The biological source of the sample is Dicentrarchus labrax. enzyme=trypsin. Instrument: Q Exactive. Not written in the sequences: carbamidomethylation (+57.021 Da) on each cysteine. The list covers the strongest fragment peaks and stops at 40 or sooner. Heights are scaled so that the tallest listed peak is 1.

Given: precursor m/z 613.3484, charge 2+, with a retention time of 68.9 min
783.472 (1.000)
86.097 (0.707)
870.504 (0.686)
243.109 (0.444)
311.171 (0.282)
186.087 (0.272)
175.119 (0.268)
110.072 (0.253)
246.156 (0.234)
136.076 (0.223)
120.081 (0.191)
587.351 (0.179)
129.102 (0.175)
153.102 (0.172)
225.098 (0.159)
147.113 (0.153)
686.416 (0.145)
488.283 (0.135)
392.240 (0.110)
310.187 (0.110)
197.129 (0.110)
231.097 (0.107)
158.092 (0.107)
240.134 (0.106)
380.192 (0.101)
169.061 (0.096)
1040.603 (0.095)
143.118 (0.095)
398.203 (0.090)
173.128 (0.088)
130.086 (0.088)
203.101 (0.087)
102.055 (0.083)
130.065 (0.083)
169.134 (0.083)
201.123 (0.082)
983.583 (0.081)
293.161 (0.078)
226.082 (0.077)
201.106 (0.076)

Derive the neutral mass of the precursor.
1224.682 Da, i.e. (m/z − 1.00728) × 2.

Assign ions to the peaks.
{"175.119": "y1", "246.156": "y2", "488.283": "y4", "587.351": "y5", "686.416": "y6", "783.472": "y7", "392.240": "y7^2+", "870.504": "y8", "983.583": "y9", "1040.603": "y10", "186.087": "b2", "243.109": "b3", "169.061": "b2-NH3", "225.098": "b3-H2O", "226.082": "b3-NH3", "158.092": "a2", "169.134": "internal PV-CO", "173.128": "internal LS-CO", "197.129": "internal PV", "201.123": "internal LS", "86.097": "Imm-L/I", "102.055": "Imm-E"}

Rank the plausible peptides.
ANGLSPVVLEAR, 99%

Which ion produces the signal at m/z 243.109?
What appears at m/z 243.109 is b3, namely the first 3 residues (ANG), charge 1+.